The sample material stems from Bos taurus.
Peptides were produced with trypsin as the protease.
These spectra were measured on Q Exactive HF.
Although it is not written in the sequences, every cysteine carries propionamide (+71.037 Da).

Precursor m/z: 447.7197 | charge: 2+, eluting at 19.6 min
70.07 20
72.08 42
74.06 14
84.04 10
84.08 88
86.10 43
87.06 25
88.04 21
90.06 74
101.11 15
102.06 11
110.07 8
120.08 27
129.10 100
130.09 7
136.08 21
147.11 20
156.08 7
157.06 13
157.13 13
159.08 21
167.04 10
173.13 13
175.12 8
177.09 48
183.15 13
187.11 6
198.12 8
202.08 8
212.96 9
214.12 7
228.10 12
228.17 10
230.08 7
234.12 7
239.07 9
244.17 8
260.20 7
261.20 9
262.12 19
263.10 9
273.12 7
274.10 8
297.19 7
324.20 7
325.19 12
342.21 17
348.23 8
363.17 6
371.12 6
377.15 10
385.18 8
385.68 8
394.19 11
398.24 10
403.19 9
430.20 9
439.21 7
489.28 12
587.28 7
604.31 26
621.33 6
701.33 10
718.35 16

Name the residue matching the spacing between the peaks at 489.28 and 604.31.
Observed 115.03, residue mass 115.03, matched to aspartate (D).

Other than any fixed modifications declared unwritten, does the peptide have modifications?
No reportable modification.

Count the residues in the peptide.
8 residues.

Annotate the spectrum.
immonium V = 72.08; immonium K-NH3 = 84.08; immonium N = 87.06; immonium D = 88.04; y1 = 90.06; a1 = 101.11; immonium F = 120.08; y2-H2O = 159.08; y2 = 177.09; b2 = 228.17; y3-H2O = 273.12; y3-NH3 = 274.10; b3-H2O = 324.20; b3-NH3 = 325.19; b3 = 342.21; internal NFD = 377.15; b7-H2O 2+ = 394.19; b7 2+ = 403.19; b4 = 489.28; b5-NH3 = 587.28; b5 = 604.31; b6-NH3 = 701.33; b6 = 718.35

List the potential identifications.
- KVNFDNSA | 99%

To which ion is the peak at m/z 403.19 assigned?
The identity of the m/z 403.19 peak is b7 2+: the first 7 residues (KVNFDNS), charge 2+.

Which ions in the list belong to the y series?
y1 and y2.

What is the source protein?
Two pore channel 3 (TPC3, C4IXV8), residues 761 to 768.